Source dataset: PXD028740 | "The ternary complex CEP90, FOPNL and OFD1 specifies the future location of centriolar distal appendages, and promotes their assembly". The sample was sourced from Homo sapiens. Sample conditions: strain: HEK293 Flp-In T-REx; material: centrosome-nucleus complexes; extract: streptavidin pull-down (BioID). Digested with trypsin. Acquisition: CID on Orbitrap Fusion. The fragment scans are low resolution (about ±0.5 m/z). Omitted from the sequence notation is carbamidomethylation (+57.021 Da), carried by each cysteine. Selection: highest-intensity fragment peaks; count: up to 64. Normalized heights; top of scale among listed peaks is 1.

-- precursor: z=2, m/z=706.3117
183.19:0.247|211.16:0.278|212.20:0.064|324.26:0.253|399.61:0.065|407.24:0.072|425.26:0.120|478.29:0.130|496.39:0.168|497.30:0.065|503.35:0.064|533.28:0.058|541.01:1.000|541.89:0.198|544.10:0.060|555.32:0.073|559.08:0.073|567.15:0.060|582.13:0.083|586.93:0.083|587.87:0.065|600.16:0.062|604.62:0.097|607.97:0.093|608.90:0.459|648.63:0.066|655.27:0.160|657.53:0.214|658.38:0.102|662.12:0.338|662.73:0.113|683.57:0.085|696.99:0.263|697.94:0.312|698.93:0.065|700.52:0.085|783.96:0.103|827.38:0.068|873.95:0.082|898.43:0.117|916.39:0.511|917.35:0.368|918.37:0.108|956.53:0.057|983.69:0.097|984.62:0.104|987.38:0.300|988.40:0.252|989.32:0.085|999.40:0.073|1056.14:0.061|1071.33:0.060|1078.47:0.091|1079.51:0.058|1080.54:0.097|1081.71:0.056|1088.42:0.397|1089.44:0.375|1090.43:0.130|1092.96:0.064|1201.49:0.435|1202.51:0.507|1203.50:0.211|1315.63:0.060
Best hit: PLLTAPDHCSDDA (very strong, 99%)
Elemental formula: C58H90N16O23S | Theoretical neutral mass: 1410.6085 Da | Error: +0.2 ppm | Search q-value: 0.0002 | From protein: RNA exonuclease 4 (REXO4, Q9GZR2) | Location: 410-422 | Neutral mass: 1410.609 Da | Order taken from the database: P1-L2, P6-H8, S10-D12
Fragment matches:
183.19: a2
211.16: b2
324.26: b3
425.26: b4
478.29: b5-H2O
496.39: b5
497.30: b5 M+1
503.35: b9(2+)
567.15: y5
662.12: b12(2+)
827.38: b8-H2O
916.39: y8
917.35: y8 M+1
987.38: y9
1088.42: y10
1201.49: y11